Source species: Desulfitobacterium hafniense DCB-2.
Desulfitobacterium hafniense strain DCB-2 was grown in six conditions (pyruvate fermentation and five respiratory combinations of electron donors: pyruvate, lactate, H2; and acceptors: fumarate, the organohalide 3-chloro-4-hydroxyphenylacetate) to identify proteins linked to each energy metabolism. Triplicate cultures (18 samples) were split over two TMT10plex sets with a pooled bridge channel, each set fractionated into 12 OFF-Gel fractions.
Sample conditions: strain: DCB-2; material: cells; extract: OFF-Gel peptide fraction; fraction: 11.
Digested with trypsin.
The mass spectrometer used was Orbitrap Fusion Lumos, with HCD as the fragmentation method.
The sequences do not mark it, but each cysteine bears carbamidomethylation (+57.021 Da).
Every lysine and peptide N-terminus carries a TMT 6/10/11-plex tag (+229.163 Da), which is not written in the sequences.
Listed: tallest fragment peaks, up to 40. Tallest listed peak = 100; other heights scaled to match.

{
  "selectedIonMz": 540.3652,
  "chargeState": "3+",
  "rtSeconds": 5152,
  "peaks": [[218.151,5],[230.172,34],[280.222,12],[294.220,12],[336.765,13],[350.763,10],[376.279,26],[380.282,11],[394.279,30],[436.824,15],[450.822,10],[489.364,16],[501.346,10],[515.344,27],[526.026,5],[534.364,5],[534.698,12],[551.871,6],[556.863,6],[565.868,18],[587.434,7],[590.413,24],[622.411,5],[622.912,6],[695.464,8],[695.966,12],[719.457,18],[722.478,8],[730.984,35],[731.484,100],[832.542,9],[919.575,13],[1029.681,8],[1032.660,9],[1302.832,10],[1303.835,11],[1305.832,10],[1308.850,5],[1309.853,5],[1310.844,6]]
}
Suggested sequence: KLSLETLK - high, 99%
Modified residues: only the fixed ones
Molecular formula: C66[13C]12H138N13[15N]3O19
Theoretical neutral mass: 1618.0638 Da
Error: +6.2 ppm
Share of listed intensity explained: 50%
Backbone bonds with an ion: 7 of 7
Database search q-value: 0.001
Protein's organism: Desulfitobacterium hafniense
Observed mass: 1618.074 Da
Peak labels: {"cleaved tag": 230.172, "b1++": 294.220, "b2++": 350.763, "y1": 376.279, "b3++": 394.279, "b4++": 450.822, "y2": 489.364, "b5++": 515.344, "precursor-H2O+++": 534.364, "b6-H2O++": 556.863, "b6++": 565.868, "b1": 587.434, "y3": 590.413, "b7++": 622.411, "b7++ isotope": 622.912, "y4": 719.457, "y5": 832.542, "y6": 919.575, "b5": 1029.681, "y7": 1032.660}